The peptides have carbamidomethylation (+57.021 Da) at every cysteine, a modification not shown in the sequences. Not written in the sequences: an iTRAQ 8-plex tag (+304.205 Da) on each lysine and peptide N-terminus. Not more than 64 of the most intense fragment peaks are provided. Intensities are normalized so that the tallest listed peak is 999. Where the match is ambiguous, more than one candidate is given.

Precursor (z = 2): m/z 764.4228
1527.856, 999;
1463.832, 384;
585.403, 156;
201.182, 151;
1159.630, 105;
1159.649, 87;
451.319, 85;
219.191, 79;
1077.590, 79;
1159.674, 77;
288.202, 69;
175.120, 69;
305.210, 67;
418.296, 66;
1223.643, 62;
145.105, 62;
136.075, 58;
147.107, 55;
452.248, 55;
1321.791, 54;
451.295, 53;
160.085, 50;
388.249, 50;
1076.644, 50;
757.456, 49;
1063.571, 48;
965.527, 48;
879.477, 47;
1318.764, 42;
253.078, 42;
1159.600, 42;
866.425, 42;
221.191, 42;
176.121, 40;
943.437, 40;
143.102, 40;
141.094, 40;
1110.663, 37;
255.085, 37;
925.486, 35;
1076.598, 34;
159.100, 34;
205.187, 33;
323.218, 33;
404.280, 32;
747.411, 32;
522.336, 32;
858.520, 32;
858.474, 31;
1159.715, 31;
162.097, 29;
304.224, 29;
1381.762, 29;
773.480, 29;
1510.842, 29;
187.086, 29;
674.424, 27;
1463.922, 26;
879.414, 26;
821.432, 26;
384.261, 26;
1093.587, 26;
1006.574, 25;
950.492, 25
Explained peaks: {"y1": 175.120, "y2": 288.202, "intact tag": 305.210, "y3-NH3": 384.261, "b1": 452.248, "y5": 585.403, "y7": 757.456, "y8": 858.520, "b6": 943.437, "b7-CH4SO": 950.492, "b8-CH4SO": 1063.571, "y10": 1076.598, "p": 1527.856}
Match: M[+15.9949]AFTGDALLIR (90%)
Modified residues: oxidation on M1; Error: -8.0 ppm; Share of listed intensity explained: 38%; Bond coverage: 6 of 10; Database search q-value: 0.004; Measured neutral mass: 1526.831 Da

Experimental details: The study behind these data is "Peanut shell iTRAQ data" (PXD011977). The biological material was derived from Arachis hypogaea. Conditions of this sample: run type: fraction series; material: shell; extract: high-pH reversed-phase peptide fraction; itraq channels: mixed treatment conditions. The peptides come from proteins digested with trypsin. Spectra were acquired on TripleTOF 5600.